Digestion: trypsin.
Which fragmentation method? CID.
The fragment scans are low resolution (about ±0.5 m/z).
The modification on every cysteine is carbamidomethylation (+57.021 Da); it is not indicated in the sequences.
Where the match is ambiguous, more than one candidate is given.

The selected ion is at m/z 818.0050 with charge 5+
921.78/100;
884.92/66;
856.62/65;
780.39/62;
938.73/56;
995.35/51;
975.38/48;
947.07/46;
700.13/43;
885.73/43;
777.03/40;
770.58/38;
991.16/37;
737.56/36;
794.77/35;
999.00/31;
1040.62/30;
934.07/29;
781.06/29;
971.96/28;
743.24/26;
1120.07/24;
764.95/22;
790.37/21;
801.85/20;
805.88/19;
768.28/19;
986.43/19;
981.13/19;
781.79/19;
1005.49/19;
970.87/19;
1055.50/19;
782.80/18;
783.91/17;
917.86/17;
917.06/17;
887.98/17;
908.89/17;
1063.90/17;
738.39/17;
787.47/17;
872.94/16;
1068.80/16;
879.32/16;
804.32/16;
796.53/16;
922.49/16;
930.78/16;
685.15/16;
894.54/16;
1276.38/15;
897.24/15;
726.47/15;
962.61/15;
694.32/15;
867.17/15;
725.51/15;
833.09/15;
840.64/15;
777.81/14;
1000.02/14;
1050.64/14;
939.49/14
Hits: {"GMNTFLFRPHCGEAGALTHLMTAFMIADNISHGLNLK": "fairly high"}
Theoretical neutral mass: 4084.9896 Da; Error: -0.2 ppm; Share of listed intensity explained: 13%; Observed mass: 4084.989 Da; Order not fixed by the main ion series: G1-T18, M21-I30, S31-K37
Marked peaks:
* 768.28 = y7
* 938.73 = y17^2
* 981.13 = b18^2
* 700.13 = b19^3
* 995.35 = y18^2 or y9
* 1040.62 = y29^3 or b19-H2O^2